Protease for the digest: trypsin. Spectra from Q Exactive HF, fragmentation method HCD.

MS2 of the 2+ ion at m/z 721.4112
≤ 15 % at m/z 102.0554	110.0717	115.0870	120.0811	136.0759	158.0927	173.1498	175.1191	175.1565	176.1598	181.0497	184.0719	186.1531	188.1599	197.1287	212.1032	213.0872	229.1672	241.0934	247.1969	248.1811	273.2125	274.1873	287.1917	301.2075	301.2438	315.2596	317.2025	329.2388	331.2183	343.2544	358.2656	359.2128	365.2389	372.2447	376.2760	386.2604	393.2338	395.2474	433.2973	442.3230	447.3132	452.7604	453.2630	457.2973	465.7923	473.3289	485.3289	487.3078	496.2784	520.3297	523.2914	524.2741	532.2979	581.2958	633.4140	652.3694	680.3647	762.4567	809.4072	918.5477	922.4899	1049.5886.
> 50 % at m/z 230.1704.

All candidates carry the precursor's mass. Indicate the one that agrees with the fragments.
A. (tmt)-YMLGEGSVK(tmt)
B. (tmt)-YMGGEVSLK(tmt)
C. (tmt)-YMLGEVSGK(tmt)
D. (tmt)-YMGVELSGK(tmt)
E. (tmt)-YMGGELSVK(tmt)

D: (tmt)-YMGVELSGK(tmt). b and y ions that find a matching peak: 5 for A, 6 for B, 8 for C, 13 for D and 6 for E.

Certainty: near certain, 99%
Assigned peaks: 230.1704 tag ion, 376.2760 y1+, 393.2338 b1+, 581.2958 b3+, 365.2389 a1+, 520.3297 y3+, 433.2973 y2+, 524.2741 b2+, 809.4072 b5+, 633.4140 y4+, 136.0759 Imm-Y, 680.3647 b4+, 1049.5886 y8+, 652.3694 a4+, 918.5477 y7+, 358.2656 y1-H2O+, 922.4899 b6+, 496.2784 a2+, 762.4567 y5+, 102.0554 Imm-E